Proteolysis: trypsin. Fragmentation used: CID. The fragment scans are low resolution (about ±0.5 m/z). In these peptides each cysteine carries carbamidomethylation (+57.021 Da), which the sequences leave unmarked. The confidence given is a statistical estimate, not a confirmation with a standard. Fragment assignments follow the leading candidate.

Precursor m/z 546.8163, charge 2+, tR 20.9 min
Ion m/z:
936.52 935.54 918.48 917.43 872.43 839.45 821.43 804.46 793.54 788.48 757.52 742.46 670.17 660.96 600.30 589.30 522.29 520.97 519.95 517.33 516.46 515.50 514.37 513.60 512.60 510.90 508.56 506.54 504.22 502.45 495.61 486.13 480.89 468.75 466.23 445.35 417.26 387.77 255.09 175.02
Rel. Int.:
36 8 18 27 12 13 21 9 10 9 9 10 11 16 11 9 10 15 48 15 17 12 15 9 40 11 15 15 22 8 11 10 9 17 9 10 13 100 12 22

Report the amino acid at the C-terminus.
Arginine, written R.

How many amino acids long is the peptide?
10 residues.

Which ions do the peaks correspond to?
175.02 -> y1 +R, 742.46 -> y7, 839.45 -> y8 +P, 936.52 -> y9 +P, 468.75 -> y9++, 821.43 -> b8, 255.09 -> y2-NH3, 804.46 -> b8-NH3

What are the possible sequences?
RPPNTLAAPR (99%)

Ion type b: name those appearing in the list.
b8.

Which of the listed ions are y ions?
y1, y7, y8 and y9.